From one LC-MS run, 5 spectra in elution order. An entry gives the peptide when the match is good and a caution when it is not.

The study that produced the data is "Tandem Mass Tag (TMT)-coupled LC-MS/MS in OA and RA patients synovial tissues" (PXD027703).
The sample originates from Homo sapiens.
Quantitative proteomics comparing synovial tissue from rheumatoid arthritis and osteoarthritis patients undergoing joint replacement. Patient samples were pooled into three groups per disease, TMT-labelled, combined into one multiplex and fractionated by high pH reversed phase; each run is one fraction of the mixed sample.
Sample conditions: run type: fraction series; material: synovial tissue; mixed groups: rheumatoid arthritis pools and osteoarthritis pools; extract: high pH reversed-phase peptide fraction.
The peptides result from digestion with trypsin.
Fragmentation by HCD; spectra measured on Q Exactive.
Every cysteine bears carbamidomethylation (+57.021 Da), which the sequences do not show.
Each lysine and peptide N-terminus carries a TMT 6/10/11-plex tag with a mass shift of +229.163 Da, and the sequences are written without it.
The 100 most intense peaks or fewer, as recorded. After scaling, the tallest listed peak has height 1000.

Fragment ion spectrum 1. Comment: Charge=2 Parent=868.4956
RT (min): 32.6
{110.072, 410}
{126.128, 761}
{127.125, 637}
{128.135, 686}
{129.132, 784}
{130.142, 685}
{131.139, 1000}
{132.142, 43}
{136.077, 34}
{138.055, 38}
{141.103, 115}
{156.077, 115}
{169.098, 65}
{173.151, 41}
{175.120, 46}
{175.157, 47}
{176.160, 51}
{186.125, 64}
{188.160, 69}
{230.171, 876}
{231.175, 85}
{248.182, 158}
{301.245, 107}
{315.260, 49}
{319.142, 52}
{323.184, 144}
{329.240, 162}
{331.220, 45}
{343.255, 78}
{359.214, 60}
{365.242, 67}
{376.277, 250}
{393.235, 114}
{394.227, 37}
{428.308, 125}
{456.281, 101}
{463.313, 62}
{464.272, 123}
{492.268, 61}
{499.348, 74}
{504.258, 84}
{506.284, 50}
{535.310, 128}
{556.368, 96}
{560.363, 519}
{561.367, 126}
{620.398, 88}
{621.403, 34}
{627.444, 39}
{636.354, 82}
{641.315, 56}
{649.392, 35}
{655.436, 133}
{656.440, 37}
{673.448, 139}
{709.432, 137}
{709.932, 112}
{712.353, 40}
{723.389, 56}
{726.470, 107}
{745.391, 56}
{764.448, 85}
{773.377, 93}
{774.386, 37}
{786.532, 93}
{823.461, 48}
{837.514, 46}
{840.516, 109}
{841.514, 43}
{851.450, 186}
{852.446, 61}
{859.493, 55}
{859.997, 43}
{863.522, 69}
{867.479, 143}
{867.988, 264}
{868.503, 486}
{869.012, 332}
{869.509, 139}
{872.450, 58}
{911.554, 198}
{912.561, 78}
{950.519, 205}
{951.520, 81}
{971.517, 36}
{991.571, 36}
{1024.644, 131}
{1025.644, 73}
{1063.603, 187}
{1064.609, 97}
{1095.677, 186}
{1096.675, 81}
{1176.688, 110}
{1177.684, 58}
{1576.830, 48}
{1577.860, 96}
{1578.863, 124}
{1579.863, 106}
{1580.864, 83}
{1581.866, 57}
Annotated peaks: 376.277 [y1 +K], 463.313 [y2 +S], 649.392 [y3 +W], 991.571 [y7], 359.214 [b1 +E], 506.284 [b2 +F], 331.220 [a1], 867.988 [precursor^2+], 110.072 [H immonium], 230.171 [whole tag], 126.128 [reporter ion], 127.125 [reporter ion], 128.135 [reporter ion], 129.132 [reporter ion], 130.142 [reporter ion], 131.139 [reporter ion], 132.142 [reporter ion M+1], 231.175 [whole tag M+1]
Proposed peptide: EFHTTGLAWSK via the M+1 peak (prob. 70%)

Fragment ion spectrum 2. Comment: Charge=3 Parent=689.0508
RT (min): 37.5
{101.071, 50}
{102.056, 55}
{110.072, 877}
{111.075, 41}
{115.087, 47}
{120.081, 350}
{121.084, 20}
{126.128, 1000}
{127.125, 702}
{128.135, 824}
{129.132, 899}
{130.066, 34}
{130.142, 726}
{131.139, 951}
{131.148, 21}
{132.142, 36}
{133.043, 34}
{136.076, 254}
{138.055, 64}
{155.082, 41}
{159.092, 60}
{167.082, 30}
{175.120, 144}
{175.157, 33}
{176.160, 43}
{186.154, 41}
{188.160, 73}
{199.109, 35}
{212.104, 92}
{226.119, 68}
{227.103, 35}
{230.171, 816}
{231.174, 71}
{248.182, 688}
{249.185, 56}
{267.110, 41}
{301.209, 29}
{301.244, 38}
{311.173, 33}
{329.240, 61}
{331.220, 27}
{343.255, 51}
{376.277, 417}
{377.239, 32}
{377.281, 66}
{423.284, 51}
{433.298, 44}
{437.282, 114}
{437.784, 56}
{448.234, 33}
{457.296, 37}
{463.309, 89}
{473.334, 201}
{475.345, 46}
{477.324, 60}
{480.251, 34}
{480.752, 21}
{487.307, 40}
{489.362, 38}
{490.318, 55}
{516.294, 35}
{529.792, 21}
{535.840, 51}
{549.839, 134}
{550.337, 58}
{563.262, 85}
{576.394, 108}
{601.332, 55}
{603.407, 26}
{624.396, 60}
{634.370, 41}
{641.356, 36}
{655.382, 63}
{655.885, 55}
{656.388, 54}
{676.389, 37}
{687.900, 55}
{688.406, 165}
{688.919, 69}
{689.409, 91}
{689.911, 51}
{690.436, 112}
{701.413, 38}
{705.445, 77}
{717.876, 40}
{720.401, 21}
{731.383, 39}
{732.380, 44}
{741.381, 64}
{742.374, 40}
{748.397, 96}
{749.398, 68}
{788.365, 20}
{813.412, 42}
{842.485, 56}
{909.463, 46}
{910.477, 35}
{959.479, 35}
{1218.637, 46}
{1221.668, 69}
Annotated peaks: 376.277 [y1 +K], 463.309 [y2 +S], 576.394 [y3 +L], 705.445 [y4 +E], 842.485 [y5 +H], 377.239 [b1 +F], 601.332 [b3 +HS], 748.397 [b4 +F], 480.251 [b6^2+ +PN], 529.792 [b7^2+ +V], 720.401 [a4], 311.173 [int(PNV)], 102.056 [E immonium], 110.072 [H immonium], 120.081 [F immonium], 136.076 [Y immonium], 230.171 [whole tag], 126.128 [reporter ion], 127.125 [reporter ion], 128.135 [reporter ion], 129.132 [reporter ion], 130.142 [reporter ion], 131.139 [reporter ion], 131.148 [reporter ion], 111.075 [H immonium M+1], 121.084 [F immonium M+1], 132.142 [reporter ion M+1], 231.174 [whole tag M+1], 377.281 [y1 M+1], 480.752 [b6^2+ M+1], 749.398 [b4 M+1]
Proposed peptide: FHSFPNVYHELSK via the M+2 peak (prob. 90%)

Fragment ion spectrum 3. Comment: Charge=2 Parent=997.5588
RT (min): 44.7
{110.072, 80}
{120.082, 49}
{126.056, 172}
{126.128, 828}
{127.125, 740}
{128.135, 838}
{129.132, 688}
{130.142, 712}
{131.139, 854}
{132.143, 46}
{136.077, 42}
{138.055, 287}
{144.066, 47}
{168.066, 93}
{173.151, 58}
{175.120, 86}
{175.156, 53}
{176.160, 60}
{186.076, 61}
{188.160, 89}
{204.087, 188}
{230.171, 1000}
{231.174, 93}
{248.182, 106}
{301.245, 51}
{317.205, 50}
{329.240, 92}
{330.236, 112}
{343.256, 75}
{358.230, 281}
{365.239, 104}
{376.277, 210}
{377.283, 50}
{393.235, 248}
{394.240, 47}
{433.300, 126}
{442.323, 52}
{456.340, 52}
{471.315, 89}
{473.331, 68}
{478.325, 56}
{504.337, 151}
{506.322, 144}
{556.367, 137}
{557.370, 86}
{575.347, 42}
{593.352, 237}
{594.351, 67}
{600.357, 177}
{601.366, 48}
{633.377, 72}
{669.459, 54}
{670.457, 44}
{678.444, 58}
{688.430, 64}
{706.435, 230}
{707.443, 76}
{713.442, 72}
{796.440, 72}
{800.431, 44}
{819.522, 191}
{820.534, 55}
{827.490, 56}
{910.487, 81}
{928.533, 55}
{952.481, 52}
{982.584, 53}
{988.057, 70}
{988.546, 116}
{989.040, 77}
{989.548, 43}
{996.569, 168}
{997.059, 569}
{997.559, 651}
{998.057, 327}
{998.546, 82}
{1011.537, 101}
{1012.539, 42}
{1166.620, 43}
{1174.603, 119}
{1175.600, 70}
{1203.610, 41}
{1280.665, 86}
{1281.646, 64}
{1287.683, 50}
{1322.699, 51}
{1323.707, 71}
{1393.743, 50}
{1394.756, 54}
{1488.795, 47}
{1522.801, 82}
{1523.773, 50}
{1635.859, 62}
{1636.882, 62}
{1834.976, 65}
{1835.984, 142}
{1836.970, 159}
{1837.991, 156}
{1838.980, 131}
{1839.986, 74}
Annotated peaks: 376.277 [y1 +K], 433.300 [y2 +G], 504.337 [y3 +A], 633.377 [y4 +E], 796.440 [y5 +Y], 910.487 [y6 +N], 1011.537 [y7 +T], 1174.603 [y8 +Y], 1287.683 [y9 +I], 393.235 [b1 +Y], 506.322 [b2 +I], 593.352 [b3 +S], 706.435 [b4 +L], 819.522 [b5 +I], 982.584 [b6 +Y], 575.347 [b3-H2O], 688.430 [b4-H2O], 365.239 [a1], 478.325 [a2], 678.444 [a4], 988.057 [precursor-H2O^2+], 988.546 [precursor-NH3^2+], 997.059 [precursor^2+], 136.077 [Y immonium], 230.171 [whole tag], 126.128 [reporter ion], 127.125 [reporter ion], 128.135 [reporter ion], 129.132 [reporter ion], 130.142 [reporter ion], 131.139 [reporter ion], 132.143 [reporter ion M+1], 231.174 [whole tag M+1], 377.283 [y1 M+1], 394.240 [b1 M+1], 594.351 [b3 M+1], 707.443 [b4 M+1], 989.040 [precursor-NH3^2+ M+1], 989.548 [precursor-NH3^2+ M+2], 997.559 [precursor^2+ M+1], 998.057 [precursor^2+ M+2], 1012.539 [y7 M+1], 1175.600 [y8 M+1]
Proposed peptide: YISLIYTNYEAGK via the M+1 peak (prob. 90%)

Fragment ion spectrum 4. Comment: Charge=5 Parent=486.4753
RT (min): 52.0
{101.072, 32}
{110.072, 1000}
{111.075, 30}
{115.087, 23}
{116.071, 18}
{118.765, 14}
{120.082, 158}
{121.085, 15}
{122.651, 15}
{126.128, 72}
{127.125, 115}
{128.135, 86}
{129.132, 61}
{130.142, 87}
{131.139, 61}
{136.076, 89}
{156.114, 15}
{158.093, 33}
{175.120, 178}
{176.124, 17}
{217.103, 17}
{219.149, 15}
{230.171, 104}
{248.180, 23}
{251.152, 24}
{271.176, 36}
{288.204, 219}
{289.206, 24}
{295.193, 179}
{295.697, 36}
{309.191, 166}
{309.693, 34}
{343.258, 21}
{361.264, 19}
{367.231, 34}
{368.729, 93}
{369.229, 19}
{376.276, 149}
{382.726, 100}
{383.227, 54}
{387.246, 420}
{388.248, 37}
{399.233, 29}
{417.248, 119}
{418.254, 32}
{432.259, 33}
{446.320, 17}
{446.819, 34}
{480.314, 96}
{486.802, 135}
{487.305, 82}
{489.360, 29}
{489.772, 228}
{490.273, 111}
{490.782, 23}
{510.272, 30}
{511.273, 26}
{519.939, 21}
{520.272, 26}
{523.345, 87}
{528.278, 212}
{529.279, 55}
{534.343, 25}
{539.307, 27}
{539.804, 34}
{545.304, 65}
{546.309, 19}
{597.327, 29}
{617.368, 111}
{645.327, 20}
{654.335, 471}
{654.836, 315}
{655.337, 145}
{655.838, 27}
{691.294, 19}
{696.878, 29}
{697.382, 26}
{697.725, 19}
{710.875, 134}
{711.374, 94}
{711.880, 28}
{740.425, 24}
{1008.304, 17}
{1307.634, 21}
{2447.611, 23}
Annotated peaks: 175.120 [y1 +R], 288.204 [y2 +L], 417.248 [y3 +E], 545.304 [y4 +Q], 367.231 [b1 +H], 480.314 [b2 +L], 617.368 [b3 +H], 309.191 [b3^2+], 382.726 [b4^2+ +F], 432.259 [b5^2+ +V], 489.772 [b6^2+ +D], 539.307 [b7^2+ +V], 654.335 [b9^2+ +DD], 710.875 [b10^2+ +L], 519.939 [b11^3+ +H], 158.093 [y1-NH3], 271.176 [y2-NH3], 399.233 [y3-H2O], 528.278 [y4-NH3], 740.425 [y6-NH3], 645.327 [b9-H2O^2+], 251.152 [int(LH)], 101.072 [Q immonium], 110.072 [H immonium], 120.082 [F immonium], 230.171 [whole tag], 126.128 [reporter ion], 127.125 [reporter ion], 128.135 [reporter ion], 129.132 [reporter ion], 130.142 [reporter ion], 131.139 [reporter ion], 111.075 [H immonium M+1], 121.085 [F immonium M+1], 176.124 [y1 M+1], 289.206 [y2 M+1], 309.693 [b3^2+ M+1], 383.227 [b4^2+ M+1], 418.254 [y3 M+1], 490.273 [b6^2+ M+1], 520.272 [b11^3+ M+1], 529.279 [y4-NH3 M+1], 546.309 [y4 M+1], 654.836 [b9^2+ M+1], 655.337 [b9^2+ M+2], 655.838 [b9^2+ M+3], 711.374 [b10^2+ M+1], 711.880 [b10^2+ M+2]
Proposed peptide: HLHFVDVDDLHIIVQELR via the M+1 peak (prob. 99%)

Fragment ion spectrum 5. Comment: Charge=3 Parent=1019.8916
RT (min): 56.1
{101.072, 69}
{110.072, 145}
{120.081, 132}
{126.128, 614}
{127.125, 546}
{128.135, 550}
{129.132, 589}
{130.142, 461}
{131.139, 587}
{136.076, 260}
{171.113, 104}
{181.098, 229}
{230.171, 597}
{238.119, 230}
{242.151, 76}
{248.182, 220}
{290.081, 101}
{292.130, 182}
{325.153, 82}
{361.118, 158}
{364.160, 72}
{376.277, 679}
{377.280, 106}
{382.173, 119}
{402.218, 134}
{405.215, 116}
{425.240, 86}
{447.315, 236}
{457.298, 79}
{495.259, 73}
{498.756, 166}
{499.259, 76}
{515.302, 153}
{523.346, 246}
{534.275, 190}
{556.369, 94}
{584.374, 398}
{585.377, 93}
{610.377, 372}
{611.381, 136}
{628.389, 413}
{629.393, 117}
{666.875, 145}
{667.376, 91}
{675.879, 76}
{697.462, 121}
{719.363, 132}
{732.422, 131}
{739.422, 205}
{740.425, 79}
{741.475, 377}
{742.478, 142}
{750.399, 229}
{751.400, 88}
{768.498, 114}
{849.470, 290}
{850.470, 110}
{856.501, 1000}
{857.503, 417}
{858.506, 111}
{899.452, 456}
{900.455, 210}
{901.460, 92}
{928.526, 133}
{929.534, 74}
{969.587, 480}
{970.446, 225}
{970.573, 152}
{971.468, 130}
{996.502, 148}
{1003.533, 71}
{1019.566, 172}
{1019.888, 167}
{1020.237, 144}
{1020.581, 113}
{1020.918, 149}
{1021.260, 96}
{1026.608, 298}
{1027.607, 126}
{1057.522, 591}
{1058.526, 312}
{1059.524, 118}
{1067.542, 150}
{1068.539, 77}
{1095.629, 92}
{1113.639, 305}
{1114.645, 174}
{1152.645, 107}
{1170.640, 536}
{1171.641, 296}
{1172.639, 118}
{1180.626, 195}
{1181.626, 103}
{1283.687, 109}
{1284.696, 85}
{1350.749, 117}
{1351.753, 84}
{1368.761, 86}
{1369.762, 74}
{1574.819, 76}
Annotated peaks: 376.277 [y1 +K], 523.346 [y2 +F], 610.377 [y3 +S], 739.422 [y4 +E], 899.452 [y5 +C], 1057.522 [y7 +SA], 1283.687 [y9 +LL], 1574.819 [y11 +YQ], 402.218 [b2 +GD], 515.302 [b3 +L], 628.389 [b4 +L], 741.475 [b5 +I], 856.501 [b6 +D], 969.587 [b7 +I], 1026.608 [b8 +G], 1113.639 [b9 +S], 1368.761 [b12 +GPT], 1095.629 [b9-H2O], 1152.645 [b10-H2O], 1350.749 [b12-H2O], 171.113 [int(IG)], 242.151 [int(QL)], 290.081 [int(CE)], 292.130 [int(YQ)], 361.118 [int(ACE)], 405.215 [int(IYQ)], 101.072 [Q immonium], 120.081 [F immonium], 136.076 [Y immonium], 230.171 [whole tag], 126.128 [reporter ion], 127.125 [reporter ion], 128.135 [reporter ion], 129.132 [reporter ion], 130.142 [reporter ion], 131.139 [reporter ion], 377.280 [y1 M+1], 611.381 [y3 M+1], 629.393 [b4 M+1], 740.425 [y4 M+1], 742.478 [b5 M+1], 857.503 [b6 M+1], 858.506 [b6 M+2], 900.455 [y5 M+1], 901.460 [y5 M+2], 1027.607 [b8 M+1], 1058.526 [y7 M+1], 1059.524 [y7 M+2], 1114.645 [b9 M+1], 1284.696 [y9 M+1], 1351.753 [b12-H2O M+1], 1369.762 [b12 M+1]
Proposed peptide: GDLLIDIGSGPTIYQLLSACESFK via the M+2 peak (prob. 99%)